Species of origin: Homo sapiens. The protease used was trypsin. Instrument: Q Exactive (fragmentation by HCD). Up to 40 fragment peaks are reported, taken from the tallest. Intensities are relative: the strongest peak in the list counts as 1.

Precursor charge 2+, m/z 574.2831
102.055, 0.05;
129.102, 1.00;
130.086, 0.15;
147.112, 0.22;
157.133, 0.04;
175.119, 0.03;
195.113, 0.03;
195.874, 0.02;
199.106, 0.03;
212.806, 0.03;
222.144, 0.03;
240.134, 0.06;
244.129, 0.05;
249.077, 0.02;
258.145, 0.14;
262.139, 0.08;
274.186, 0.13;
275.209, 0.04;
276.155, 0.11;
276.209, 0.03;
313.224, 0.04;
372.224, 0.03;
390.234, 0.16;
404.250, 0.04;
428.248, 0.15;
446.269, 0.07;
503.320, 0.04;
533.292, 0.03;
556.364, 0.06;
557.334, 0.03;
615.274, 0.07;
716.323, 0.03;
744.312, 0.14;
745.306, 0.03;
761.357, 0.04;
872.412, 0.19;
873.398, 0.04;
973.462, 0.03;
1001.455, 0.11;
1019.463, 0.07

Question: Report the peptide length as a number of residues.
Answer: Length: 10 residues.

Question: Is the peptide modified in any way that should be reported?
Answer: No modifications to list.

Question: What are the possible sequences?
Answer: KDQEGGEEKK
Certainty: 95%

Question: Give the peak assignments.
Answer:
102.055,immonium E
129.102,y1-H2O
130.086,y1-NH3
147.112,y1
244.129,b2
275.209,y2
404.250,y3
533.292,y4
615.274,b6
716.323,a7
744.312,b7
973.462,a9
1001.455,b9
1019.463,y9

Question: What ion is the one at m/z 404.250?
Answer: The peak at m/z 404.250 is y3: the last 3 residues (EKK), charge 1+.

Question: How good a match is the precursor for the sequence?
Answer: The calculated m/z equals 574.2831; accordingly, the error equals 0.0 ppm.

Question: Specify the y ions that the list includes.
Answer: y1, y2, y3, y4 and y9.

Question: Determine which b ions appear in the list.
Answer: b2, b6, b7 and b9.